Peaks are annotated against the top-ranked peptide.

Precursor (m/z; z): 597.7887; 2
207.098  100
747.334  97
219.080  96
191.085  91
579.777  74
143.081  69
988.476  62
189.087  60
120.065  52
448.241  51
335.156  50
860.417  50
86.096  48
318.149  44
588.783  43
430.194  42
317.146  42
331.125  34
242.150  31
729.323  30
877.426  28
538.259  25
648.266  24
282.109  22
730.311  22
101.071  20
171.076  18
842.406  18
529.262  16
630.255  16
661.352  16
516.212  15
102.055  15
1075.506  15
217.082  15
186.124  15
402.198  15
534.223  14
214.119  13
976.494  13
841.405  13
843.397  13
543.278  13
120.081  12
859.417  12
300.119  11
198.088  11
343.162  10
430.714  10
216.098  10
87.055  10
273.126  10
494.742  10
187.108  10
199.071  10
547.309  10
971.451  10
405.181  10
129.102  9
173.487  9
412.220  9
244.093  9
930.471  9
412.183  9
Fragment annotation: imm(L/I) at 86.096; imm(N) at 87.055; imm(Q) at 101.071; y1-H2O at 102.055; y1 at 120.065; int(NV-CO) at 186.124; int(VS) at 187.108; y2-H2O at 189.087; a2 at 191.085; int(QS-H2O) at 198.088; int(SE-H2O) at 199.071; y2 at 207.098; int(NV) at 214.119; int(QS) at 216.098; int(SE) at 217.082; b2 at 219.080; int(IQ) at 242.150; int(EN) at 244.093; y3-H2O at 317.146; b3 at 318.149; int(SEN) at 331.125; y3 at 335.156; int(ENV) at 343.162; b4 at 405.181; int(VSEN) at 430.194; y4 at 448.241; b5-H2O at 516.212; b5 at 534.223; y5 at 547.309; prec-H2O^2 at 588.783; b6-H2O at 630.255; b6 at 648.266; y6 at 661.352; b7-H2O at 729.323; b7-NH3 at 730.311; b7 at 747.334; b8-H2O at 842.406; b8-NH3 at 843.397; y8-H2O at 859.417; b8 at 860.417; y8 at 877.426; b9-NH3 at 971.451; y9 at 976.494; b9 at 988.476; b10 at 1075.506
Top hit: SMVSENVIQST [secure]
Modified residues: none
Calculated monoisotopic mass: 1193.5598 Da
Error: +2.5 ppm
Share of listed intensity explained: 79%
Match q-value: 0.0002
Protein: Aminoacyl tRNA synthase complex-interacting multifunctional protein 1 (AIMP1, Q12904)
Species: Homo sapiens
Precursor neutral mass: 1193.563 Da

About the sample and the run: Organism(s): Homo sapiens. Recorded for this sample: run type: fraction series; strain: SK-N-MC expressing HLA-A*02:01; material: cells; health: Ewing sarcoma; treatment: interferon gamma; dose: 100 IU/mL; time: 24 h; extract: HLA class I peptides (bb7.2 immunoprecipitation); fraction: 5. Protease digestion: not performed. The spectra come from Orbitrap Fusion, and fragmentation was by HCD.